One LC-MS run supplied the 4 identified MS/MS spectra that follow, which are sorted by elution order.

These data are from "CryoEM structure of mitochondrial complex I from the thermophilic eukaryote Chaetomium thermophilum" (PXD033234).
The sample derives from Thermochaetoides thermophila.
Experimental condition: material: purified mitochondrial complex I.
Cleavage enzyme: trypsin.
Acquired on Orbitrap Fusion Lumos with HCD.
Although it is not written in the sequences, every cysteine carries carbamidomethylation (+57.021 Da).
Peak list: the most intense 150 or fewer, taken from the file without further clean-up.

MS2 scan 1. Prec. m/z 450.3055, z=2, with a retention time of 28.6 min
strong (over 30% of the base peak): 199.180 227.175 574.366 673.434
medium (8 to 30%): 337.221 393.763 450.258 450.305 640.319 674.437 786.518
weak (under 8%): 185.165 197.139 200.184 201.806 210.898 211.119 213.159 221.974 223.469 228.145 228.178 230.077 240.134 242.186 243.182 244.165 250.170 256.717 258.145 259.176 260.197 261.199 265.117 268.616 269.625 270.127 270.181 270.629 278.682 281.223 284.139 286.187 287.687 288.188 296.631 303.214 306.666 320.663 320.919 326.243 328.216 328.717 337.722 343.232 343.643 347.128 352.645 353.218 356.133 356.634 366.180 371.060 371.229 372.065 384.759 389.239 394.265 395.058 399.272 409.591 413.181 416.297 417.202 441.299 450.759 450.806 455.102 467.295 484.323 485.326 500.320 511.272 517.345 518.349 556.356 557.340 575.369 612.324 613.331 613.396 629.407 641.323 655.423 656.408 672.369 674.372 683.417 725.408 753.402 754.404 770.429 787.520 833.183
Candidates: {"LLVGTLKR": "secure, 99%"}
PTMs: none
Theoretical neutral mass: 898.5964 Da
Precursor error: +0.1 ppm
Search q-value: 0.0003
From protein: Putative membrane bound hemoprotein (CTHT_0041440, G0SA93)
Peak assignments: 673.434 [y6] | 574.366 [y5] | 199.180 [a2] | 227.175 [b2] | 337.221 [y6²⁺] | 786.518 [y7] | 674.437 [y6 isotope] | 393.763 [y7²⁺] | 450.305 [precursor²⁺] | 575.369 [y5 isotope] | 517.345 [y4] | 185.165 [LV-CO internal] | 287.687 [y5²⁺] | 656.408 [y6-NH3] | 328.216 [y6-H2O²⁺] | 655.423 [y6-H2O] | 416.297 [y3] | 337.722 [y6²⁺ isotope] | 200.184 [a2 isotope] | 556.356 [y5-H2O] | 278.682 [y5-H2O²⁺] | 303.214 [y2] | 242.186 [LK internal] | 787.520 [y7 isotope] | 450.806 [precursor²⁺ isotope] | 213.159 [LV internal] | 557.340 [y5-NH3] | 259.176 [y4²⁺] | 384.759 [y7-H2O²⁺] | 228.178 [b2 isotope] | 286.187 [y2-NH3] | 394.265 [y7²⁺ isotope] | 250.170 [y4-H2O²⁺] | 371.229 [LVGT internal] | 326.243 [b3] | 258.145 [VGT internal] | 441.299 [precursor-H2O²⁺] | 270.181 [LVG internal] | 399.272 [y3-NH3] | 288.188 [y5²⁺ isotope] | 343.232 [TLK internal] | 518.349 [y4 isotope] | 500.320 [y4-NH3] | 328.717 [y6-H2O²⁺ isotope] | 240.134 [VGT-H2O internal]
Likely co-fragmented peptide: ARPWELK [z=2] - 228.145 [b2] | 260.197 [y2] | 389.239 [y3] | 640.319 [b5] | 672.369 [y5] | 753.402 [b6]

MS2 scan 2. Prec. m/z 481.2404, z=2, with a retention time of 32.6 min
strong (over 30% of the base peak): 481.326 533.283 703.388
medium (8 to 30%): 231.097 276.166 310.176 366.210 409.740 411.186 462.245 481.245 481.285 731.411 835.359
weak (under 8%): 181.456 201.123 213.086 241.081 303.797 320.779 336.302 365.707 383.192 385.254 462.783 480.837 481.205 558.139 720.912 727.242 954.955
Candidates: {"EEGLAWTR": "secure, 99%"}
PTMs: none
Theoretical neutral mass: 960.4665 Da
Precursor error: -0.3 ppm
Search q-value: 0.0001
From protein: Uncharacterized protein (CTHT_0014760, G0S1T6)
Peak assignments: 533.283 [y4] | 703.388 [y6] | 462.245 [y3] | 276.166 [y2] | 231.097 [a2] | 411.186 [b4-H2O] | 241.081 [b2-H2O]

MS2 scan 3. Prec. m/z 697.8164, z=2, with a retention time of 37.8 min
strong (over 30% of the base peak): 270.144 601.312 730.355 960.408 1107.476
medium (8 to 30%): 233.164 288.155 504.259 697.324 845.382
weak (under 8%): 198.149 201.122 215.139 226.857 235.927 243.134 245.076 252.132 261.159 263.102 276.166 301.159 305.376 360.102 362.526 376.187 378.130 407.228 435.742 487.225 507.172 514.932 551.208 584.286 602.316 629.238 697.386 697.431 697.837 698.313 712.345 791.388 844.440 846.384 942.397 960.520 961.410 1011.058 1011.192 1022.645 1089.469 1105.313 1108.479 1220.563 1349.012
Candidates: {"SSLFDDEPPMTR": "secure, 99%"}
PTMs: none
Theoretical neutral mass: 1393.6184 Da
Precursor error: -0.1 ppm
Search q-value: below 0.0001
From protein: Sorting nexin MVP1 (CTHT_0072190, G0SFU7)
Peak assignments: 601.312 [y5] | 960.408 [y8] | 1107.476 [y9] | 270.144 [b3-H2O] | 730.355 [y6] | 845.382 [y7] | 288.155 [b3] | 504.259 [y4] | 233.164 [LF-CO internal] | 1108.479 [y9 isotope] | 1220.563 [y10] | 602.316 [y5 isotope] | 1089.469 [y9-H2O] | 378.130 [FDD internal] | 507.172 [FDDE internal] | 961.410 [y8 isotope] | 276.166 [y2] | 584.286 [y5-NH3] | 261.159 [LF internal] | 712.345 [y6-H2O] | 263.102 [FD internal] | 846.384 [y7 isotope] | 245.076 [DE internal] | 360.102 [DDE internal] | 376.187 [LFD internal] | 942.397 [y8-H2O] | 201.122 [SL internal]

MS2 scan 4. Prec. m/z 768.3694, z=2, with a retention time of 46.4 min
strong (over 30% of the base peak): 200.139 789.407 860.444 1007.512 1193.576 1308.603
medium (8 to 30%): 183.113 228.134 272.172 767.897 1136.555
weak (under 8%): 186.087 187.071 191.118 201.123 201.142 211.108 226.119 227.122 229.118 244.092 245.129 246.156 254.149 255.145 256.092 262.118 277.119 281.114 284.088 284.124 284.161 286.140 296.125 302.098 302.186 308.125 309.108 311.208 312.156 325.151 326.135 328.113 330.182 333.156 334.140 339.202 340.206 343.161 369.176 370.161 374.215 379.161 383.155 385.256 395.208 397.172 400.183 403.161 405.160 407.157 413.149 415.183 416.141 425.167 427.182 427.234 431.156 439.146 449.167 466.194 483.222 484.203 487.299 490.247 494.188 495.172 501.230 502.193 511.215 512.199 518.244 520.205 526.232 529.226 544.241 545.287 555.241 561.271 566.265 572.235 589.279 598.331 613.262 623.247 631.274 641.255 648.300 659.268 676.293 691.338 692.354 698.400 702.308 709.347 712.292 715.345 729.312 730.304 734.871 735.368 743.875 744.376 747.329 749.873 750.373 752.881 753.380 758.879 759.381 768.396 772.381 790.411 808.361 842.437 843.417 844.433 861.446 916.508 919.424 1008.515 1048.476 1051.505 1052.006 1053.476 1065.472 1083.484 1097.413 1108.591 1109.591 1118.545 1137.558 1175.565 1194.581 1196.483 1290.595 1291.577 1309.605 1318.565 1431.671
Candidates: {"NLDGEFAPFCLPR": "secure, 99%"}
PTMs: only the fixed ones
Theoretical neutral mass: 1534.7238 Da
Precursor error: +0.3 ppm
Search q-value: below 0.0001
From protein: Uncharacterized protein (CTHT_0054970, G0SBV9)
Peak assignments: 789.407 [y6] | 1007.512 [y8] | 1308.603 [y11] | 860.444 [y7] | 200.139 [a2] | 1193.576 [y10] | 228.134 [b2] | 272.172 [y2] | 1136.555 [y9] | 1309.605 [y11 isotope] | 343.161 [b3] | 1008.515 [y8 isotope] | 790.411 [y6 isotope] | 302.098 [DGE internal] | 211.108 [b2-NH3] | 529.226 [b5] | 395.208 [y6²⁺] | 405.160 [PFC internal] | 545.287 [y4] | 861.446 [y7 isotope] | 326.135 [b3-NH3] | 1194.581 [y10 isotope] | 1290.595 [y11-H2O] | 730.304 [b7-NH3] | 692.354 [y5] | 385.256 [y3] | 772.381 [y6-NH3] | 449.167 [DGEF internal] | 325.151 [b3-H2O] | 501.230 [a5] | 334.140 [GEF internal] | 187.071 [GE internal] | 400.183 [b4] | 518.244 [PFCL internal] | 512.199 [b5-NH3] | 255.145 [y2-NH3] | 284.088 [DGE-H2O internal] | 747.329 [b7] | 277.119 [EF internal] | 676.293 [b6] | 659.268 [b6-NH3] | 1291.577 [y11-NH3] | 229.118 [LD internal] | 201.123 [LD-CO internal] | 1175.565 [y10-H2O] | 511.215 [b5-H2O] | 1118.545 [y9-H2O] | 843.417 [y7-NH3] | 1137.558 [y9 isotope] | 245.129 [PF internal] | 383.155 [b4-NH3] | 286.140 [LDG internal] | 415.183 [LDGE internal] | 648.300 [a6] | 201.142 [a2 isotope]